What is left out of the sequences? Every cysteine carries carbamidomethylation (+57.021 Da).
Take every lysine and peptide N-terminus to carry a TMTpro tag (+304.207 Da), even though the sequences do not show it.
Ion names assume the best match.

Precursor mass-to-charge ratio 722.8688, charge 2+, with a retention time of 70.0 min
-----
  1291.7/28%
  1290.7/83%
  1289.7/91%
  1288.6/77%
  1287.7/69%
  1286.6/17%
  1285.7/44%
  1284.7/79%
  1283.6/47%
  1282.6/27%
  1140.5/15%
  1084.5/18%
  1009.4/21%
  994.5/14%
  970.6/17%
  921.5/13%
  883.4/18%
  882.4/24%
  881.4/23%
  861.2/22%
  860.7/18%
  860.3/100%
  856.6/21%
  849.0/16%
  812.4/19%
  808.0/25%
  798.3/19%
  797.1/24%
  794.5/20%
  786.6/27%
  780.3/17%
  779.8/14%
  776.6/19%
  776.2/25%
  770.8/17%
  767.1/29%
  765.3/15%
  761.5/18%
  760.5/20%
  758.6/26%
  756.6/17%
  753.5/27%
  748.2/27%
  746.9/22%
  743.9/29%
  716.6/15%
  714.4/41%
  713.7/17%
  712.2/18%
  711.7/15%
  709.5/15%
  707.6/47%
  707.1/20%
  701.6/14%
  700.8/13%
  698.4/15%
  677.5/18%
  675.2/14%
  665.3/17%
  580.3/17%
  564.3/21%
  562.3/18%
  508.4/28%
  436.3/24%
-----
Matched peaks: 436.3 is b1; 562.3 is y4; 564.3 is b2; 665.3 is b3; 780.3 is y6; 794.5 is b4-H2O; 812.4 is b4; 881.4 is y7; 970.6 is b6; 1009.4 is y8; 1084.5 is b7
Suggested sequence: MQTFASNWR, 90%
Chemical formula: C58[13C]7H98N16[15N]2O17S
Precursor error: -1.6 ppm
Share of listed intensity explained: 12%
Bonds covered: 7 of 8

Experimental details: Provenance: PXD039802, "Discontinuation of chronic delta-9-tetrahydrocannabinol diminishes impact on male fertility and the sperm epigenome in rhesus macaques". This one is from Macaca mulatta. Sample conditions: run type: fraction series; material: seminal fluid; mixed conditions: pre-THC, moderate THC, heavy THC and post-discontinuation samples plus pooled reference. Digestion enzyme: trypsin. Tandem mass spectra were obtained on Orbitrap Fusion. Low-resolution MS/MS; allow 0.5 m/z on fragment masses.